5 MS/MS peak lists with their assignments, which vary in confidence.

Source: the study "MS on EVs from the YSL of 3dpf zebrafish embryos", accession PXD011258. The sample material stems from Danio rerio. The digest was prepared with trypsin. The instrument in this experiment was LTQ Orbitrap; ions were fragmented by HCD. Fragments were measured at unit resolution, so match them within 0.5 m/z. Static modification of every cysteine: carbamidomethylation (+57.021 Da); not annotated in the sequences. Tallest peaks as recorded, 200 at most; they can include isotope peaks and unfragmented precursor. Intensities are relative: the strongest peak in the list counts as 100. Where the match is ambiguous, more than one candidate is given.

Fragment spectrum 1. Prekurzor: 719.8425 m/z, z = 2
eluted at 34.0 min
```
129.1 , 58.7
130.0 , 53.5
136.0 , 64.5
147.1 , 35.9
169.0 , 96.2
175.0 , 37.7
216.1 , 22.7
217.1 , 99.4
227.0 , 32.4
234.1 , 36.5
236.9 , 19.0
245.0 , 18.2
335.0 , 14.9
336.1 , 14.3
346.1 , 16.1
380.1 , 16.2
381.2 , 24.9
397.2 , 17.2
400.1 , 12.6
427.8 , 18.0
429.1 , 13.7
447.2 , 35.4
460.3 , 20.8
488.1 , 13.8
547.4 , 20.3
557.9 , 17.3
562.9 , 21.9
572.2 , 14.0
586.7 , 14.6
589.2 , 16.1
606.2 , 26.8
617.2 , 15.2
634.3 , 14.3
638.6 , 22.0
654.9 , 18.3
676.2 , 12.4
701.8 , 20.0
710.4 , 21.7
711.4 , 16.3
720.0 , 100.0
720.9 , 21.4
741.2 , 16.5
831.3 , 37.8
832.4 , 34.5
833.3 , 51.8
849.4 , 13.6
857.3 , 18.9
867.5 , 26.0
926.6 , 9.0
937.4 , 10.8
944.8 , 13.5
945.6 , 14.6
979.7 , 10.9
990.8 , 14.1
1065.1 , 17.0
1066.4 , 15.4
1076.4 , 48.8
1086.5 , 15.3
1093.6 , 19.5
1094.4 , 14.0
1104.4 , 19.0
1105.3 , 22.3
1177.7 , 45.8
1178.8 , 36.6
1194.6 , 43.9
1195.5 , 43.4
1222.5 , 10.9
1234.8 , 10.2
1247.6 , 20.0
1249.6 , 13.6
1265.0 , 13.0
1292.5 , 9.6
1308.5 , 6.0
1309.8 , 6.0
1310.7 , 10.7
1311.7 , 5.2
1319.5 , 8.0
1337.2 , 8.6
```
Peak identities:
y1	147.1
y2	234.1
y3	335.0
y6	710.4
y8	979.7
y9	1093.6
y9^2+	547.4
y10	1194.6
b2	245.0
b3	346.1
b4	460.3
b7	857.3
b9	1104.4
b11	1292.5
y1-H2O	129.1
y2-H2O	216.1
y7-NH3	849.4
y11-NH3	1308.5
b2-H2O	227.0
b9-H2O	1086.5
a2	217.1
y9 iso1	1094.4
Peptide: [Acetyl]-AMTNLRQCSTSK, 85%; something unlisted, 15%
Calculated monoisotopic mass: 1437.6704 Da | Matched intensity: 30%

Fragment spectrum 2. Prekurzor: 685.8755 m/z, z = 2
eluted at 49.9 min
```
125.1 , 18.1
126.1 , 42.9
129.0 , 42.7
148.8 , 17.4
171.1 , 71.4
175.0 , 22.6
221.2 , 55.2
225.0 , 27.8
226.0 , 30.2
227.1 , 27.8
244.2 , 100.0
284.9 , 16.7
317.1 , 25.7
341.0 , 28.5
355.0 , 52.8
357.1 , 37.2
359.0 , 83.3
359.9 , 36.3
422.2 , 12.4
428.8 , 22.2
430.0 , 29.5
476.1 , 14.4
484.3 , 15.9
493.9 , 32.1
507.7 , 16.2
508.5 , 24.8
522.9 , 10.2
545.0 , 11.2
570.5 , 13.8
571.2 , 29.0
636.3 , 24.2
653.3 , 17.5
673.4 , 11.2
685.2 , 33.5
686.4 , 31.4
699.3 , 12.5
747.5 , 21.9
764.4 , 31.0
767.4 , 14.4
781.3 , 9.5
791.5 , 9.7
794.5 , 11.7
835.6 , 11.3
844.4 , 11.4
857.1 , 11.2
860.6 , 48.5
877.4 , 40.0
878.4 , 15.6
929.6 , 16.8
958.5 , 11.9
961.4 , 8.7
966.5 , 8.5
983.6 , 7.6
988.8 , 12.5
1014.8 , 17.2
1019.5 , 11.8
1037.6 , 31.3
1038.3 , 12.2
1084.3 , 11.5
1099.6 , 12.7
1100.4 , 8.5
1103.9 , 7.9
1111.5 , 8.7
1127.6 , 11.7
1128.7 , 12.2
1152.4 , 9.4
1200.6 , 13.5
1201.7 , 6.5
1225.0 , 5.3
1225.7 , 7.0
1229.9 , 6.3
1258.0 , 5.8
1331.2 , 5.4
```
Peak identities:
y2	244.2
y3	357.1
y9	966.5
y10	1037.6
y11	1200.6
b1	171.1
b7	764.4
b8	877.4
b9^2+	507.7
b10	1127.6
b2-NH3	317.1
a10	1099.6
b8 iso1	878.4
y11 iso1	1201.7
Peptide: [Acetyl]-KYASSANLHLPK, 80%; something unlisted, 20%

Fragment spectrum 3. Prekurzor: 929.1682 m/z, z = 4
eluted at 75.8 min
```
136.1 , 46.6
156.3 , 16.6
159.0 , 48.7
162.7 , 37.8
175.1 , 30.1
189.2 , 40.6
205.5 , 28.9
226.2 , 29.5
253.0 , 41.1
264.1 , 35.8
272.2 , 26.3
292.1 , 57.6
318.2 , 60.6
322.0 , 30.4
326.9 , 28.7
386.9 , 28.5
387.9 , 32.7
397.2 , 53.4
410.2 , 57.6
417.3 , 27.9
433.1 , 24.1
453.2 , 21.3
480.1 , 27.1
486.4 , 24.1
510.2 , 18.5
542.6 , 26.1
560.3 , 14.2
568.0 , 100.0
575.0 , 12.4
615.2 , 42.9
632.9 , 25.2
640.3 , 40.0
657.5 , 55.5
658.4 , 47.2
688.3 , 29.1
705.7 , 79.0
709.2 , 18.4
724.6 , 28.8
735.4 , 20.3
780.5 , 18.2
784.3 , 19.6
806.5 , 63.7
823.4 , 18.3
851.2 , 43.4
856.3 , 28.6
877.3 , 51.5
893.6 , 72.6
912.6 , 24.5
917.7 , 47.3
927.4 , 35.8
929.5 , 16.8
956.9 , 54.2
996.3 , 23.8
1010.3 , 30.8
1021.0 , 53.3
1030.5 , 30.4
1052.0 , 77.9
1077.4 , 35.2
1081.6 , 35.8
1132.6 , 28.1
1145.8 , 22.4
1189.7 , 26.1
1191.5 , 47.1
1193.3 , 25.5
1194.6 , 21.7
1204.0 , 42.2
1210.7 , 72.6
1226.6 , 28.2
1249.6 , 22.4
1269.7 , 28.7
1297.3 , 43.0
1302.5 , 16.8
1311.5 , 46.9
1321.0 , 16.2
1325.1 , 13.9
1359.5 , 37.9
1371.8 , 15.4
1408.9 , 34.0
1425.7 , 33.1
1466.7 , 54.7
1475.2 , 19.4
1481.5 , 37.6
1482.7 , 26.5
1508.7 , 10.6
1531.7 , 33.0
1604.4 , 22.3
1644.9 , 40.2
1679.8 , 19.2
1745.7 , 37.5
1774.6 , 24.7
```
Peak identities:
y1	175.1
y6	735.4
y7	806.5
y8	893.6
y9	1030.5
y11^2+	632.9
y14	1644.9
y18^2+	1052.0
b2	318.2
b3	433.1
b5	657.5
b8	1077.4
b9^2+	568.0
b11	1425.7
immonium Y	136.1
immonium W	159.0
Peptide: [Delta:H(2)C(2)]-YKDHSPCYGYQWLSEEHQDAYHSANLVFSR, 85%; something unlisted, 15%
Calculated monoisotopic mass: 3712.6430 Da | Matched intensity: 24%

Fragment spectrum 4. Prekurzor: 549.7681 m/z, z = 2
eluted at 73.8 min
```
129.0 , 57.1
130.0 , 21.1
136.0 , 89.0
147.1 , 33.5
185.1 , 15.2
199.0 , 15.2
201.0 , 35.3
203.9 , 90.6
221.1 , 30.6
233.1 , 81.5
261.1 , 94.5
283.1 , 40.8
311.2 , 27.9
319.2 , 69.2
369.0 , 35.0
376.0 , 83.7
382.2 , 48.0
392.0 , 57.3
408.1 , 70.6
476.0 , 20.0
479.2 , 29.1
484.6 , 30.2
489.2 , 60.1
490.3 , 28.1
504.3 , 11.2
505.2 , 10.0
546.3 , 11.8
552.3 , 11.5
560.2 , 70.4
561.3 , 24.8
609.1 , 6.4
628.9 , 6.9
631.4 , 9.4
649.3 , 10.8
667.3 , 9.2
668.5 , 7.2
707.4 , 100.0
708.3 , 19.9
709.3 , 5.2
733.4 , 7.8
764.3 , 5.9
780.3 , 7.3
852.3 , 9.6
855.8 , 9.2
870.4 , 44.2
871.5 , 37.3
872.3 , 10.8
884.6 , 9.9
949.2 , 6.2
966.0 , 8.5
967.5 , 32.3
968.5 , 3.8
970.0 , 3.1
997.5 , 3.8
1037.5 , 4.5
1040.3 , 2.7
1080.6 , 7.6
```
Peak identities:
y1	147.1
y2	203.9
y3	319.2
y4	376.0
y5	489.2
y6	560.2
y7	707.4
y8	870.4
y9	967.5
y9^2+	484.6
b3	392.0
b7	780.3
y1-H2O	129.0
a2	201.0
immonium Y	136.0
y6 iso1	561.3
y7 iso1	708.3
y9 iso1	968.5
Peptide: MPYFALGN[Deamidated]GK, 98%
Calculated monoisotopic mass: 1097.5216 Da | Matched intensity: 54%

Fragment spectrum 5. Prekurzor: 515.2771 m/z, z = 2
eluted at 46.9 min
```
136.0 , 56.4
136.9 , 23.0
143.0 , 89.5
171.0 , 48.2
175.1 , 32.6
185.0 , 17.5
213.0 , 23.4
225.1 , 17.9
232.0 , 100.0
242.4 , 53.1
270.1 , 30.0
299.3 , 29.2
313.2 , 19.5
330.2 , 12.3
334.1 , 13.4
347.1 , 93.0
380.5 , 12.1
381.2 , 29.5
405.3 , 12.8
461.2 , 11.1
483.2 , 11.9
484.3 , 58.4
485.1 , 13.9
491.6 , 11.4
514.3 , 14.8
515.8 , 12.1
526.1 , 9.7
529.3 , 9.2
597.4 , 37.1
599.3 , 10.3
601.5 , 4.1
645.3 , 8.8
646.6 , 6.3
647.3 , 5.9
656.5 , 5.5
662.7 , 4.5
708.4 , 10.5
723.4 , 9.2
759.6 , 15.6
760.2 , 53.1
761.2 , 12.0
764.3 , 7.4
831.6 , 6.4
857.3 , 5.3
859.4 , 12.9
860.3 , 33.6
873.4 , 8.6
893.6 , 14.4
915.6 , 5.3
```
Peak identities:
y1	175.1
y2	232.0
y3	347.1
y4	484.3
y4^2+	242.4
y5	597.4
y5^2+	299.3
y6	760.2
y7	859.4
b2	171.0
b3	270.1
y3-NH3	330.2
a2	143.0
immonium Y	136.0
y4 iso1	485.1
y6 iso1	761.2
Peptide: GLVYIHN[Deamidated]GR, 99%
Calculated monoisotopic mass: 1028.5403 Da | Matched intensity: 64%